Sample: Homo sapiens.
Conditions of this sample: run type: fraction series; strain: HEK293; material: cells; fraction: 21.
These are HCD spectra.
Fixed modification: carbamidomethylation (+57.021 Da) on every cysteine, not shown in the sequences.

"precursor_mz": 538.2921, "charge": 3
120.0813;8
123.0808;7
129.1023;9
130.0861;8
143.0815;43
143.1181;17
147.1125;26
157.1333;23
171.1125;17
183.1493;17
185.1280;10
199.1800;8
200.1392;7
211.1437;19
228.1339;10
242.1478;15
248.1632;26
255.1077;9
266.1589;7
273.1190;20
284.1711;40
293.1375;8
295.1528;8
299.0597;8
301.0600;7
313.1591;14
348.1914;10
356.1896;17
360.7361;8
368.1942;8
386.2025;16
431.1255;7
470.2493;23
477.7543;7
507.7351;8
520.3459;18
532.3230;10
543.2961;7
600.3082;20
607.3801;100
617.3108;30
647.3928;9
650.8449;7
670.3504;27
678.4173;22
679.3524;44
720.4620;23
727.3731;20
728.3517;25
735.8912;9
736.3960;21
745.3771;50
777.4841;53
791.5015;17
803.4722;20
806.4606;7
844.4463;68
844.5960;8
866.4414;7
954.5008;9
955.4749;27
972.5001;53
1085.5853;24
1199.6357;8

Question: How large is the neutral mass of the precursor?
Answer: Neutral mass: 1611.854 Da; formula: (m/z − 1.00728) × 3.

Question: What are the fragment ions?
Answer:
ion	m/z
y(6)	844.45
y(7)	972.50
y(5)	745.38
y(11)²⁺	679.35
b(2)	143.08
y(2)	284.17
y(4)	617.31
y(7)-NH3	955.47
y(11)-H2O²⁺	670.35
y(1)	147.11
y(5)-NH3	728.35
y(8)	1085.59
y(3)	470.25
internal AL-CO	157.13
y(12)-NH3²⁺	727.37
internal GTN	273.12
internal NLQ	356.19
internal LG-CO	143.12
internal LG	171.11
internal LGTN	386.20
internal LQ	242.15
internal NL	228.13
internal AL	185.13
y(12)²⁺	735.89
internal GTN-H2O	255.11
y(1)-H2O	129.10
y(9)	1199.64
y(1)-NH3	130.09
immonium F	120.08
internal NL-CO	200.14
y(2)-H2O	266.16
y(10)²⁺	650.84
y(8)²⁺	543.30

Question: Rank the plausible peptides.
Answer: AALGTNLQVQFWHK (0.99)

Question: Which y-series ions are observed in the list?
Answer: y1, y2, y3, y4, y5, y6, y7, y8, y9, y10, y11 and y12.

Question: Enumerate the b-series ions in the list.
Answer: b2.